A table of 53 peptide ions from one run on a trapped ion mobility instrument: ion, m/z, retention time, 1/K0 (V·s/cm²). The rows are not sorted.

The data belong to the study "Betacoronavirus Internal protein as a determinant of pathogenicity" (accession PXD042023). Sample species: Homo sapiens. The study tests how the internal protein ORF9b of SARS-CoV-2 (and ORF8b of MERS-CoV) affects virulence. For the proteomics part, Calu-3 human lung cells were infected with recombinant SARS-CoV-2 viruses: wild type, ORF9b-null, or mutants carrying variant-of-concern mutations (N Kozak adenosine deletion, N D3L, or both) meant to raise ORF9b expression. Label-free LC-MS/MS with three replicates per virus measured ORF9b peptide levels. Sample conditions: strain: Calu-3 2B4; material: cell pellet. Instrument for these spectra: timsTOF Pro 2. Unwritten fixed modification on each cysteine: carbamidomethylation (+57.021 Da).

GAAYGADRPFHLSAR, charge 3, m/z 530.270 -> 1/K0 0.821, RT 22.1 min
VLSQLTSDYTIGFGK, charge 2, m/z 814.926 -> 1/K0 1.089, RT 42.5 min
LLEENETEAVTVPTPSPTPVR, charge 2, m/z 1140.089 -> 1/K0 1.247, RT 39.2 min
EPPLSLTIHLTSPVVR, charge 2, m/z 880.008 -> 1/K0 1.151, RT 43.3 min
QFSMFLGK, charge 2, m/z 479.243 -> 1/K0 0.833, RT 37.8 min
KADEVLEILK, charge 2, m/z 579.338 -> 1/K0 0.914, RT 34.1 min
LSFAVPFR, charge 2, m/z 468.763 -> 1/K0 0.818, RT 42.1 min
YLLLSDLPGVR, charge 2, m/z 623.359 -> 1/K0 0.927, RT 46.4 min
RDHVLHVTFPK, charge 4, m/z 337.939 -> 1/K0 0.708, RT 19.9 min
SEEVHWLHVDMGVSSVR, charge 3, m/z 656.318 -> 1/K0 0.879, RT 37.3 min
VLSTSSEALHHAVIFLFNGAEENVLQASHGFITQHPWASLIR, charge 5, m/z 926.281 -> 1/K0 1.158, RT 55.0 min
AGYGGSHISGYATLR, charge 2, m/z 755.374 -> 1/K0 1.013, RT 23.6 min
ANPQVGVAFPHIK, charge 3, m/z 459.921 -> 1/K0 0.796, RT 32.1 min
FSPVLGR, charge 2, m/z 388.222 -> 1/K0 0.755, RT 36.0 min
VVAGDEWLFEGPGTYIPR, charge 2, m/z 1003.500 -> 1/K0 1.170, RT 49.5 min
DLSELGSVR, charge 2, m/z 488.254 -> 1/K0 0.828, RT 30.1 min
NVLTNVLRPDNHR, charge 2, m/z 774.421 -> 1/K0 1.042, RT 26.5 min
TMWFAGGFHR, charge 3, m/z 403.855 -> 1/K0 0.727, RT 34.9 min
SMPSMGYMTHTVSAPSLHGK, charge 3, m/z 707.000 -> 1/K0 0.947, RT 32.1 min
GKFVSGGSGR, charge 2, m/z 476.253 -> 1/K0 0.800, RT 29.3 min
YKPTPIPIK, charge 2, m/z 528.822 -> 1/K0 0.837, RT 21.1 min
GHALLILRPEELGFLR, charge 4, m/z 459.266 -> 1/K0 0.800, RT 44.7 min
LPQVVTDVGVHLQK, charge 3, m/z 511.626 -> 1/K0 0.816, RT 36.2 min
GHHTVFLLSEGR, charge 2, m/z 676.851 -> 1/K0 0.951, RT 22.5 min
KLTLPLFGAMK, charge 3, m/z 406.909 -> 1/K0 0.742, RT 42.6 min
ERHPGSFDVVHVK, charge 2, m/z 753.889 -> 1/K0 0.989, RT 17.0 min
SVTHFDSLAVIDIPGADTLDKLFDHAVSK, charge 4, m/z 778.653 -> 1/K0 1.008, RT 52.4 min
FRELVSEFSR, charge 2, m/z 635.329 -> 1/K0 0.940, RT 29.7 min
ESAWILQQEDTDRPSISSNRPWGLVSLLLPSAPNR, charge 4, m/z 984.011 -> 1/K0 0.967, RT 52.6 min
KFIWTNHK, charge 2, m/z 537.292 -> 1/K0 0.860, RT 12.8 min
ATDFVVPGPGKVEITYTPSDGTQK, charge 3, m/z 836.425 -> 1/K0 0.994, RT 39.6 min
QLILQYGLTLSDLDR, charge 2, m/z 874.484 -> 1/K0 1.093, RT 50.0 min
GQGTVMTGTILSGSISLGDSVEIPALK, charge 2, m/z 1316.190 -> 1/K0 1.324, RT 52.3 min
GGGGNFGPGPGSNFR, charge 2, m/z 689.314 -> 1/K0 0.929, RT 24.0 min
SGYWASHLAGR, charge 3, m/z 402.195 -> 1/K0 0.748, RT 22.5 min
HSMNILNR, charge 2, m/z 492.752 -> 1/K0 0.833, RT 16.5 min
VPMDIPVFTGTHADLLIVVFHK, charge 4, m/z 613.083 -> 1/K0 0.913, RT 52.1 min
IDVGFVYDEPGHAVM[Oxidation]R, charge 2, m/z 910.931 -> 1/K0 1.158, RT 36.2 min
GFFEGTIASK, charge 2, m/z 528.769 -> 1/K0 0.864, RT 32.3 min
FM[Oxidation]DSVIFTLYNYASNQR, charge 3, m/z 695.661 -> 1/K0 0.967, RT 50.5 min
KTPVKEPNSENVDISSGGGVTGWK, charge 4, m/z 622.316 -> 1/K0 0.833, RT 27.3 min
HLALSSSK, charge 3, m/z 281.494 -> 1/K0 0.640, RT 13.4 min
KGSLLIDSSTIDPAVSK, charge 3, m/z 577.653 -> 1/K0 0.844, RT 35.9 min
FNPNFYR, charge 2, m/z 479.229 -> 1/K0 0.809, RT 27.0 min
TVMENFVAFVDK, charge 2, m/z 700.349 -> 1/K0 0.999, RT 46.5 min
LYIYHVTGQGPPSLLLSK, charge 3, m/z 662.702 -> 1/K0 0.856, RT 42.2 min
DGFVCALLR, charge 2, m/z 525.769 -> 1/K0 0.858, RT 43.5 min
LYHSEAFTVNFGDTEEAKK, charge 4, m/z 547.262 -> 1/K0 0.836, RT 31.4 min
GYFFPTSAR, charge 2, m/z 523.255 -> 1/K0 0.855, RT 33.1 min
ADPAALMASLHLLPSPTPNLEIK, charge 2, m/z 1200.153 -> 1/K0 1.417, RT 52.3 min
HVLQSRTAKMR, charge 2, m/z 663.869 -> 1/K0 0.956, RT 17.5 min
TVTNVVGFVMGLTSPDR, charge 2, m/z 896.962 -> 1/K0 1.098, RT 53.1 min
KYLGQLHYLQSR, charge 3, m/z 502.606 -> 1/K0 0.811, RT 22.7 min